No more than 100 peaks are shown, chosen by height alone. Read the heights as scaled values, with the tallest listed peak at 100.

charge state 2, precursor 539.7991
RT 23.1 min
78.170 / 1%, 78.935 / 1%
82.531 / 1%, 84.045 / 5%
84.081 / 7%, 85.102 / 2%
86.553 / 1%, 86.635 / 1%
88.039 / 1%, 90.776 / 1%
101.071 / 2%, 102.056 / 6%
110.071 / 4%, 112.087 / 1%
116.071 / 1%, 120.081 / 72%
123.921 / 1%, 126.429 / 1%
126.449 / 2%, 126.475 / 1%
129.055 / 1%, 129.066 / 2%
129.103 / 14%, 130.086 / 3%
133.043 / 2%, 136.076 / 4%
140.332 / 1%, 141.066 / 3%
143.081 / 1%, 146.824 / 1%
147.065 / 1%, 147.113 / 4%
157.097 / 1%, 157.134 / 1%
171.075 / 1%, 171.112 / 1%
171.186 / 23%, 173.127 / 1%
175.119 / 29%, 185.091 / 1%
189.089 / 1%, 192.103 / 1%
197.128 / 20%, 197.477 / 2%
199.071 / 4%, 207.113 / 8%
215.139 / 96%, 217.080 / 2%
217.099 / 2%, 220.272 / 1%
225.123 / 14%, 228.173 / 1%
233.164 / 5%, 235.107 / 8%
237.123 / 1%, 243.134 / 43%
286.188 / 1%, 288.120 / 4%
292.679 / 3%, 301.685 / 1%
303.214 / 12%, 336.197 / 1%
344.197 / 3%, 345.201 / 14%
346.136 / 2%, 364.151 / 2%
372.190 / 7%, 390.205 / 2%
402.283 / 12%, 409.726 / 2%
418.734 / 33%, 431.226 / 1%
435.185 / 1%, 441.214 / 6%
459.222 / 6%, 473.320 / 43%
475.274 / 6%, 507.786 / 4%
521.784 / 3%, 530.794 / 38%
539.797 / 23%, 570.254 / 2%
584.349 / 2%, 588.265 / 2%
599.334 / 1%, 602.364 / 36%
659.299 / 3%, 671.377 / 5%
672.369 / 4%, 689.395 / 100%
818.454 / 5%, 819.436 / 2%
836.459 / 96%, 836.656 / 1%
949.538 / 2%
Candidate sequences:
#1 ELFSEAVKR [99%]
Modifications: none
Chemical formula: C48H79N13O15
Calculated mass: 1077.5819 Da
Mass error: +1.7 ppm
Matched intensity: 85%
Bond coverage: 8 of 8
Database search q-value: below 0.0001
Source protein: TPR domain protein (SMACR_09518, A0A8S8ZQ85)
Position in protein: 406-414
Protein's organism: Sordaria macrospora
Precursor neutral mass: 1077.584 Da
Residues the ladder does not order: none
Marked peaks:
mz,ion
84.045,imm E-H2O
84.081,imm K-NH3
102.056,a1
112.087,imm R-NH3
120.081,imm F
171.112,int. AV
175.119,y1
189.089,int. SE-CO
199.071,int. SE-H2O
207.113,int. FS-CO
215.139,a2
217.080,int. SE
217.099,int. FS-H2O
225.123,b2-H2O
228.173,int. VK
235.107,int. FS
243.134,b2
286.188,y2-NH3
288.120,int. SEA
292.679,y5-H2O++
301.685,y5++
303.214,y2
336.197,y6-H2O++
345.201,y6++
364.151,int. FSE
372.190,b3-H2O
390.205,b3
402.283,y3
409.726,y7-H2O++
418.734,y7++
435.185,int. FSEA
459.222,b4-H2O
473.320,y4
475.274,y8++
530.794,parent-H2O++
539.797,parent++
584.349,y5-H2O
588.265,b5-H2O
602.364,y5
659.299,b6-H2O
671.377,y6-H2O
672.369,y6-NH3
689.395,y6
818.454,y7-H2O
819.436,y7-NH3
836.459,y7
949.538,y8

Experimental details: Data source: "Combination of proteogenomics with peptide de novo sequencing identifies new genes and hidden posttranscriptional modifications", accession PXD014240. The biological material was derived from Sordaria macrospora. Sample conditions: strain: R19027 (wild type); genotype: wild type; genome: PRJNA391581; material: mycelium; time: 7 days; medium: BMM liquid medium; method: trypsin digestion, pH 8. Digestion was done with trypsin.